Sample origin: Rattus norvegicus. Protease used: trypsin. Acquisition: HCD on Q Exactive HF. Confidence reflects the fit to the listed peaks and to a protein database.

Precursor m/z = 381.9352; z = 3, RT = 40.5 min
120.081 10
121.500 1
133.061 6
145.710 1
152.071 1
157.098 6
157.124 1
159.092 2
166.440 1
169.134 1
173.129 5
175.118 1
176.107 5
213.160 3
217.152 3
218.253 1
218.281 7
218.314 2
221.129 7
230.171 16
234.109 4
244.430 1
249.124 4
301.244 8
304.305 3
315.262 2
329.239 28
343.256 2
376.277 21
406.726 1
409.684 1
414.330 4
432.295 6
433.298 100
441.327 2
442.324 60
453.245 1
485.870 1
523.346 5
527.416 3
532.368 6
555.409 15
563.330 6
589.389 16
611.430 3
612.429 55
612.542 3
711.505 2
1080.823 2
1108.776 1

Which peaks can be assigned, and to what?
376.28 -> y1, 433.30 -> y2, 217.15 -> y2^2+, 532.37 -> y3, 589.39 -> y4, 329.24 -> b1, 442.32 -> b2, 555.41 -> b3, 612.43 -> b4, 711.51 -> b5, 301.24 -> a1, 414.33 -> a2, 527.42 -> a3, 157.10 -> int. GV, 230.17 -> whole tag

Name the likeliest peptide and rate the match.
  (tmt)-VLIGVGK(tmt) (0.98)